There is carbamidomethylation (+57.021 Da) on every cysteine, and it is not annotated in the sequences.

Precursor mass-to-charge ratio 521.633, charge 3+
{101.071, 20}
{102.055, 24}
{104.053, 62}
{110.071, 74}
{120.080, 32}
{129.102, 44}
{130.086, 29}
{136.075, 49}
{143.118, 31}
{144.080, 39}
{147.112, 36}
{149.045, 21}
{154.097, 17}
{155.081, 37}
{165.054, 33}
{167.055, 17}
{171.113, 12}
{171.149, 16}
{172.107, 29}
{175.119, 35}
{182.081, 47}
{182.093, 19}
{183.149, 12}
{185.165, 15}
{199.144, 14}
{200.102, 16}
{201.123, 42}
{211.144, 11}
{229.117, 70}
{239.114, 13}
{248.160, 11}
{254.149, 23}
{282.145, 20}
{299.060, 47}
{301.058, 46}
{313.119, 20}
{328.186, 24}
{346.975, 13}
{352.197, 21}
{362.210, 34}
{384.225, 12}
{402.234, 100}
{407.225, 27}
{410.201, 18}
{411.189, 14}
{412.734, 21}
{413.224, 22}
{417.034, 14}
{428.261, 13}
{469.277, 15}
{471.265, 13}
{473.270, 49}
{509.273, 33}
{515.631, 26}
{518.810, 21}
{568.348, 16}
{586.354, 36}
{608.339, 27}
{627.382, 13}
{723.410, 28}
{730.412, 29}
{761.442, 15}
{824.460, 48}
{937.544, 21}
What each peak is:
y4: 402.234
imm H: 110.071
internal-VE: 229.117
y5: 473.270
y8: 824.460
y1-H2O: 129.102
internal-VE-CO: 201.123
internal-PG: 155.081
y6: 586.354
y1: 147.112
y7++: 362.210
b5-H2O: 509.273
internal-AV-CO: 143.118
a2: 172.107
y1-NH3: 130.086
y7: 723.410
b6-H2O: 608.339
precursor-H2O+++: 515.631
internal-VEV: 328.186
imm E: 102.055
y9: 937.544
y8++: 412.734
y10++: 518.810
internal-ITH: 352.197
b3-NH3: 282.145
a1: 101.071
b2-H2O: 182.093
b4-H2O: 410.201
y11++: 568.348
internal-VV-CO: 171.149
b2: 200.102
y9++: 469.277
b4-NH3: 411.189
internal-VV: 199.144
internal-TH: 239.114
y4-H2O: 384.225
internal-AV: 171.113
y2: 248.160
Peptide: QAVEVVITHLAPGTK
Posterior probability: 99%
Modified residues: none
Chemical formula: C70H119N19O21
Monoisotopic mass: 1561.8828 Da
Share of listed intensity explained: 62%
Bonds covered: 11 of 14
Taxon: Homo sapiens
Observed mass: 1561.877 Da
Order not fixed by the main ion series: Q1-A2, V3-E4, P12-G13

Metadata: The sample under study is from Homo sapiens. Conditions of this sample: run type: fraction series; strain: HCCLM3; material: cells; health: hepatocellular carcinoma; method: Q Exactive, data-dependent LC-MS/MS. How were the ions fragmented? By HCD.